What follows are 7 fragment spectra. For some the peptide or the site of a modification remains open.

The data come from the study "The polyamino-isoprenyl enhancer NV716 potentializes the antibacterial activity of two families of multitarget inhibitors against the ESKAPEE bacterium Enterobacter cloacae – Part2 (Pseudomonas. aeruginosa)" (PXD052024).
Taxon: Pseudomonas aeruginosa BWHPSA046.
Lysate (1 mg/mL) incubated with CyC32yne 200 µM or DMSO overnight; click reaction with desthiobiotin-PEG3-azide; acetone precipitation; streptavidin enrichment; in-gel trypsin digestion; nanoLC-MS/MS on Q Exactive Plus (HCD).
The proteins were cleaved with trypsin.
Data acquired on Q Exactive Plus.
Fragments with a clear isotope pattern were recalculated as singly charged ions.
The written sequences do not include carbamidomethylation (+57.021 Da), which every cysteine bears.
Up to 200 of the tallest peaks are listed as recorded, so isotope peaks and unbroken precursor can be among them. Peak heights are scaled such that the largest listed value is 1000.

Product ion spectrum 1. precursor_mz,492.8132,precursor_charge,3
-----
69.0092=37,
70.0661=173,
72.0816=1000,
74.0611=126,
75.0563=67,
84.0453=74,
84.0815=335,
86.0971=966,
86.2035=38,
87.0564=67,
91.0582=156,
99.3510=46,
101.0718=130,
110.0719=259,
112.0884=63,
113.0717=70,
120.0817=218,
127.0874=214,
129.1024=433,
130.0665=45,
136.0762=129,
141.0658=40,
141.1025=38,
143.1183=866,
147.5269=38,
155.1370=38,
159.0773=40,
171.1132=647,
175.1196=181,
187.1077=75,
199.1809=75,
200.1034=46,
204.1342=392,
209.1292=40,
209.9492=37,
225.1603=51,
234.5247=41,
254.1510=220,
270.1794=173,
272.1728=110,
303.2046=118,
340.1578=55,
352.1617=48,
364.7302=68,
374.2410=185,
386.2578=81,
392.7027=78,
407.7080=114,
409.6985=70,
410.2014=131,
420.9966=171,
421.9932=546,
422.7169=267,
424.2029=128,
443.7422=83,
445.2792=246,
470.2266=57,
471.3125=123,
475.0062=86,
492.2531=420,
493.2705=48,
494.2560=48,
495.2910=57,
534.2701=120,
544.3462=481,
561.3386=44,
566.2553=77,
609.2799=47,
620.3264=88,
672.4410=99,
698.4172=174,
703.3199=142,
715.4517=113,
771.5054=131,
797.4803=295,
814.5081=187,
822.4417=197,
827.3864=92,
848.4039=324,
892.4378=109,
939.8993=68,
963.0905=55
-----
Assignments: nothing assigned
Proposed sequence: unknown
Precursor neutral mass: 1475.418 Da

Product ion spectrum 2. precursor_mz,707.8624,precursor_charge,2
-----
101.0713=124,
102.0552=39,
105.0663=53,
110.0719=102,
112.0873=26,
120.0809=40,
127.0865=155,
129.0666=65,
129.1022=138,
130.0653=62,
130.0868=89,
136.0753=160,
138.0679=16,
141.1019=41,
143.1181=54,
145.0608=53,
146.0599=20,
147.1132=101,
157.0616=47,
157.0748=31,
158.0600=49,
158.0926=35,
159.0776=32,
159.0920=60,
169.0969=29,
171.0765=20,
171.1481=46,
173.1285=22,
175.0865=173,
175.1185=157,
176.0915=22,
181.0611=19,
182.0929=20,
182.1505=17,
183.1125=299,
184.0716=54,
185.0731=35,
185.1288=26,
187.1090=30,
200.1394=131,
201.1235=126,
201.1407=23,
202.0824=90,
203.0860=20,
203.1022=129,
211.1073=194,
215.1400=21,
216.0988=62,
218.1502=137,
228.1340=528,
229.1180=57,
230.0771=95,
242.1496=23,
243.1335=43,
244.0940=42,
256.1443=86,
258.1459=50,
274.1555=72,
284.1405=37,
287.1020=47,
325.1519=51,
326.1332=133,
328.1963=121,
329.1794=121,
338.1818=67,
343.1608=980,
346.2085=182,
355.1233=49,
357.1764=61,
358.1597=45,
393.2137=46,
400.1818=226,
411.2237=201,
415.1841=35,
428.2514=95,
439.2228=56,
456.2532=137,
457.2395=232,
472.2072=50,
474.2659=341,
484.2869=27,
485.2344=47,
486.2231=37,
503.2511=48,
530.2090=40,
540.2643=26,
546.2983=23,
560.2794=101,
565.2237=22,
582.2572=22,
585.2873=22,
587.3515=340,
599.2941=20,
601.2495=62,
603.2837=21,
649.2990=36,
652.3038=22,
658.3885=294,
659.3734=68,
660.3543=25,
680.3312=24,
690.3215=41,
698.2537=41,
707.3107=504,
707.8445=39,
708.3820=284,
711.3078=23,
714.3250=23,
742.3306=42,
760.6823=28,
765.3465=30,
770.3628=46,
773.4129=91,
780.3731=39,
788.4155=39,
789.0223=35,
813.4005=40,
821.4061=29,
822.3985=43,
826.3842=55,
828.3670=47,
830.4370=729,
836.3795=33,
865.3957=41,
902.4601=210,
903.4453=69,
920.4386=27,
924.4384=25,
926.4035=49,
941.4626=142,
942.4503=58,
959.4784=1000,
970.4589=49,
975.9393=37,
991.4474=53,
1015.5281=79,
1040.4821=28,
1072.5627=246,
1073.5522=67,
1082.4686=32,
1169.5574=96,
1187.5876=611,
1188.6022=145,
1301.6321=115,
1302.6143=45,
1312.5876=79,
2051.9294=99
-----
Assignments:
175.1185	y_1+
474.2659	y_4+
830.4370	y_7+
1301.6321	y_11+
243.1335	b_2+
358.1597	b_3+
486.2231	b_4+
585.2873	b_5+
714.3250	b_6+
941.4626	b_8+
158.0926	y_1-NH3+
456.2532	y_4-H2O+
457.2395	y_4-NH3+
924.4384	b_8-NH3+
215.1400	a_2+
101.0713	imm. Q
102.0552	imm. E
112.0873	imm. R-NH3
Proposed sequence: LEDQVEQVVAER [moderate, 70%]
Precursor neutral mass: 1413.710 Da

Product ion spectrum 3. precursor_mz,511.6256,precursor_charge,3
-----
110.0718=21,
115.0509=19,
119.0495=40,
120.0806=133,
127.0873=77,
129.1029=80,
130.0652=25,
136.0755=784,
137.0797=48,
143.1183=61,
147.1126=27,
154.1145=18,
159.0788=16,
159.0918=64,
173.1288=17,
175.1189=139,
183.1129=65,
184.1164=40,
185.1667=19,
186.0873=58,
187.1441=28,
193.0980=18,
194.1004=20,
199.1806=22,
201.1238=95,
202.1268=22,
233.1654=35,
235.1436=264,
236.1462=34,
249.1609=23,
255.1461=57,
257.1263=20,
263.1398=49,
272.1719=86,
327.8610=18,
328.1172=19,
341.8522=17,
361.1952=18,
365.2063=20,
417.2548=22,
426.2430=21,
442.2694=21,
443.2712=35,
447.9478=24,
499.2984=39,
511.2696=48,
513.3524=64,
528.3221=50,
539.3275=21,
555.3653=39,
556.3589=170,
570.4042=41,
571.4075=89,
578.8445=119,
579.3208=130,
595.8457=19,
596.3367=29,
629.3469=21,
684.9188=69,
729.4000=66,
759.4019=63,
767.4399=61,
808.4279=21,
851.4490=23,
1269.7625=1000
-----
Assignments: nothing assigned
Proposed sequence: no confident match
Precursor neutral mass: 1531.855 Da

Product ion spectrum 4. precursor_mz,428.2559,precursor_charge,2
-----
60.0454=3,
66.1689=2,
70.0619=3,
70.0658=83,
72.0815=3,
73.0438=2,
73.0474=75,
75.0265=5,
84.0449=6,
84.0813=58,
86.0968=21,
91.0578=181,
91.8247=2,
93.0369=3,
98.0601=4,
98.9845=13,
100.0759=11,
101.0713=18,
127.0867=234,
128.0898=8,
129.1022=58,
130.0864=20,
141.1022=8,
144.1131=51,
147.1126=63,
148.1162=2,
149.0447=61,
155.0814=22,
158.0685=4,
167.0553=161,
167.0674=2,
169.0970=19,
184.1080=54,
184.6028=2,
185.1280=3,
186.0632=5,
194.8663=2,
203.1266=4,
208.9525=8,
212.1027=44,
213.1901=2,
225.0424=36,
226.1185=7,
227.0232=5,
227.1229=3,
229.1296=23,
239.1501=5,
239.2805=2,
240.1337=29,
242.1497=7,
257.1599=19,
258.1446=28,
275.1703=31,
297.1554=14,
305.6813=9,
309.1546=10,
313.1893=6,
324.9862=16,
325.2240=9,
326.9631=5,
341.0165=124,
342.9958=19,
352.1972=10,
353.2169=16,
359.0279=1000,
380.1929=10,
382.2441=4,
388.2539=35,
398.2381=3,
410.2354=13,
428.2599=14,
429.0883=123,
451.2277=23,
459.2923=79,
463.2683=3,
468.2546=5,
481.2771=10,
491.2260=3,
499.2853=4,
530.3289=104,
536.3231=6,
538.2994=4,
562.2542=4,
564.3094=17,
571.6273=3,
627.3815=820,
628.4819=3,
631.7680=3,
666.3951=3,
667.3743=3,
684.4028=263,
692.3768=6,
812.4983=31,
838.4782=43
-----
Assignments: nothing assigned
Proposed sequence: unassigned
Precursor neutral mass: 854.497 Da

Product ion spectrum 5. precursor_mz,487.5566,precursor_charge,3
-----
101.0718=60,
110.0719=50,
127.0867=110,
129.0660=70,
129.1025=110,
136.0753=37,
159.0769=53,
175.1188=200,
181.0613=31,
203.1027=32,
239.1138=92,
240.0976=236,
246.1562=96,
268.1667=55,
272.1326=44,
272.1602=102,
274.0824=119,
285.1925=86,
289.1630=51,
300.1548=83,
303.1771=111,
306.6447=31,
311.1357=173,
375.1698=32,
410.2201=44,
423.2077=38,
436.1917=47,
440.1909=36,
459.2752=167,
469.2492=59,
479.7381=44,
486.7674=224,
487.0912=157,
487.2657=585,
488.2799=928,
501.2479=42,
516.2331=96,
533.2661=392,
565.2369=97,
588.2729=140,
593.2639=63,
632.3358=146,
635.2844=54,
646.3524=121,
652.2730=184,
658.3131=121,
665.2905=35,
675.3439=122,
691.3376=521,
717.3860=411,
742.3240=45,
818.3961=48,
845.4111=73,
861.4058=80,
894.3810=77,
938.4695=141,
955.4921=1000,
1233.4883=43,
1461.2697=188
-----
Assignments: nothing assigned
Proposed sequence: unidentified
Precursor neutral mass: 1459.648 Da

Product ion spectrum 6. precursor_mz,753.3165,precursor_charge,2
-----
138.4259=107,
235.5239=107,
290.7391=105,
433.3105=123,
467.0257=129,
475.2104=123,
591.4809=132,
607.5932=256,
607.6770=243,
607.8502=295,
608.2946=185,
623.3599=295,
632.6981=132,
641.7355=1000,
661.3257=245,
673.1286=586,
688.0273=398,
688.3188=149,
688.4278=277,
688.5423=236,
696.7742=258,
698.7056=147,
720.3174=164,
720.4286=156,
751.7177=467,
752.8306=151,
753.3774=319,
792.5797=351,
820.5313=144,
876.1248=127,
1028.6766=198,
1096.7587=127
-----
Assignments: nothing assigned
Proposed sequence: unknown
Precursor neutral mass: 1504.618 Da

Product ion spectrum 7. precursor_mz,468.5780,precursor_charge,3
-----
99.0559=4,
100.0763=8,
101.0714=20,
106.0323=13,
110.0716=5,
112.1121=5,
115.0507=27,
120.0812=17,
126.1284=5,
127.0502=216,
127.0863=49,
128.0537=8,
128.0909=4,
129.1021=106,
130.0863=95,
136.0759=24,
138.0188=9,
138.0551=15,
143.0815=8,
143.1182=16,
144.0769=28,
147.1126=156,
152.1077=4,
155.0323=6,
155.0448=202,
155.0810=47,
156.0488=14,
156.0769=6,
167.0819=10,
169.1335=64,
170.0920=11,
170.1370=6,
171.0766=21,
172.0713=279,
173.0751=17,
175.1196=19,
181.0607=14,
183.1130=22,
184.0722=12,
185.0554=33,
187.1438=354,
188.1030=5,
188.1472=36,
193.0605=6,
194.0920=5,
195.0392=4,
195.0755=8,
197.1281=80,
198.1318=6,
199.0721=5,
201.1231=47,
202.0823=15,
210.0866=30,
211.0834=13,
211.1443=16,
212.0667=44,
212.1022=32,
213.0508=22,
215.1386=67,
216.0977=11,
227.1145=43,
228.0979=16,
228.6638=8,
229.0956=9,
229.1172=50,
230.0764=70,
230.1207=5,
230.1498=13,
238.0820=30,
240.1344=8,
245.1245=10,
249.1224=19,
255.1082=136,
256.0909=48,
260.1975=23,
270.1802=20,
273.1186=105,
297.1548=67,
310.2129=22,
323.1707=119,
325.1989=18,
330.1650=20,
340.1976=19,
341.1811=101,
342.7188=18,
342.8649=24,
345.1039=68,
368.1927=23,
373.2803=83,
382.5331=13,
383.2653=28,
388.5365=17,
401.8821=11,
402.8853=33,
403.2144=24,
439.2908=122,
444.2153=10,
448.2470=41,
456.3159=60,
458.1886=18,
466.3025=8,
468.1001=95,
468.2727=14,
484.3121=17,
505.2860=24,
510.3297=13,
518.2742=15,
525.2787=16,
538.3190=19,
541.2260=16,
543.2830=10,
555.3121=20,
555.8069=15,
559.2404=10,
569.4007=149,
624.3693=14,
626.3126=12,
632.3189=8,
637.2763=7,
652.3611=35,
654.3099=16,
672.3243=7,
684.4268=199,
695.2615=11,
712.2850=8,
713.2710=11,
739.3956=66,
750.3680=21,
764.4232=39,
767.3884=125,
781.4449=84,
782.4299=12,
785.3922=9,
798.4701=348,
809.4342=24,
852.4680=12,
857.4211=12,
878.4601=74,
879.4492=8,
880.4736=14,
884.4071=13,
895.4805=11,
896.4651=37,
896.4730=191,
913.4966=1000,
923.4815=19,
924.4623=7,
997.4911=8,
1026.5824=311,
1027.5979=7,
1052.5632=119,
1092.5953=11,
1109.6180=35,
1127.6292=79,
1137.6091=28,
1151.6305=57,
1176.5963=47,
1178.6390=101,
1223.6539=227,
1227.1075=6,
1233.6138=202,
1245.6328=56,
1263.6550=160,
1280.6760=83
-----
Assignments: nothing assigned
Proposed sequence: none found
Precursor neutral mass: 1402.712 Da